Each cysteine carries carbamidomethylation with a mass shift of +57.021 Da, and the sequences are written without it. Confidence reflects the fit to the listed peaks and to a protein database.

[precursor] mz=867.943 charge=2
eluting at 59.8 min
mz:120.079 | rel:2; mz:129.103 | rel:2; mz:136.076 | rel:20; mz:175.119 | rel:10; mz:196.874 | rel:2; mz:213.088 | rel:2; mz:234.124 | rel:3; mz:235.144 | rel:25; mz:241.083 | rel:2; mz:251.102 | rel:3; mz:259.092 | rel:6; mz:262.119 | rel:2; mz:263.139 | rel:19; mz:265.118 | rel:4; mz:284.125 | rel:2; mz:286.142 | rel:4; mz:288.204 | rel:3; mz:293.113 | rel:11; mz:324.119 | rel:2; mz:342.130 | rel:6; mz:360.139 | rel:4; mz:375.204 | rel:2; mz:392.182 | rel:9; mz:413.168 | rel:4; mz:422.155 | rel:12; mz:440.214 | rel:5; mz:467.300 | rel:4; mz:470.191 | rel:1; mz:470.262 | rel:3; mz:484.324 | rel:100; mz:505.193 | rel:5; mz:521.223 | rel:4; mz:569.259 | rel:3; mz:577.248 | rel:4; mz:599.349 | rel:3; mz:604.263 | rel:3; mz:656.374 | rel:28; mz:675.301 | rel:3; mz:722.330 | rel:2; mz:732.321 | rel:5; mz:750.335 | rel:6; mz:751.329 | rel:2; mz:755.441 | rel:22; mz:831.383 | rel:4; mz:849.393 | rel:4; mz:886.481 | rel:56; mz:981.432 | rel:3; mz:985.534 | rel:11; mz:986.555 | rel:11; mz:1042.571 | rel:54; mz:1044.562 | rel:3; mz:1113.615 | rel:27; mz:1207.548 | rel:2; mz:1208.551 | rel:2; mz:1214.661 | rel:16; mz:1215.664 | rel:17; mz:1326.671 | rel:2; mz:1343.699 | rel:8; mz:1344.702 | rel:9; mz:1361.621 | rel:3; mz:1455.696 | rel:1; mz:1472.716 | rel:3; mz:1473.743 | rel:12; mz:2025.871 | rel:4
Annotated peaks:
y(1) +R 175.119
y(2) +L 288.204
y(4) +PV 484.324
y(5) +D 599.349
y(6) +G 656.374
y(7) +V 755.441
y(8) +M 886.481
y(10) +GV 1042.571
y(11) +A 1113.615
y(12) +T 1214.661
y(13) +E 1343.699
b(2) +VY 263.139
b(3) +E 392.182
b(4) +E 521.223
b(7) +TAG 750.335
b(8) +V 849.393
y(4)-NH3 467.300
y(13)-NH3 1326.671
b(5)-H2O 604.263
b(6)-H2O 675.301
b(7)-H2O 732.321
b(8)-H2O 831.383
a(2) 235.144
DP internal 213.088
EE-H2O internal 241.083
EE internal 259.092
YE-CO internal 265.118
YE internal 293.113
EET-H2O internal 342.130
EET internal 360.139
YEE internal 422.155
imm. Y 136.076
y(12) 13C 1215.664
y(13) 13C 1344.702
Putative IDs:
1. VYEETAGVMVGDPVLR (prob. 99%)
Modifications: none | Molecular formula: C76H123N19O25S | Calculated monoisotopic mass: 1733.8658 Da | Bonds covered: 13 of 15 | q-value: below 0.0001 | From protein: V-type proton ATPase catalytic subunit A (SMACR_07533, A0A8S8ZUJ3) | Residues: 286-301 | Taxon: Sordaria macrospora | Precursor neutral mass: 1733.871 Da | Order not fixed by the main ion series: V1-Y2, P13-V14

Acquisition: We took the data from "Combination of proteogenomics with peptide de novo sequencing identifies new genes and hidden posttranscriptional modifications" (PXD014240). Organism(s): Sordaria macrospora. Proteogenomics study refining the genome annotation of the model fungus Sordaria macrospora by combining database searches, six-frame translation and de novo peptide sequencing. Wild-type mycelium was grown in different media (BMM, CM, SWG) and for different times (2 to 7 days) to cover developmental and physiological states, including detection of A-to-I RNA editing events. Conditions of this sample: strain: R19027 (wild type); genotype: wild type; genome: PRJNA391581; material: mycelium; time: 7 days; medium: BMM liquid medium; method: trypsin digestion, pH 8. The proteins were cleaved with trypsin.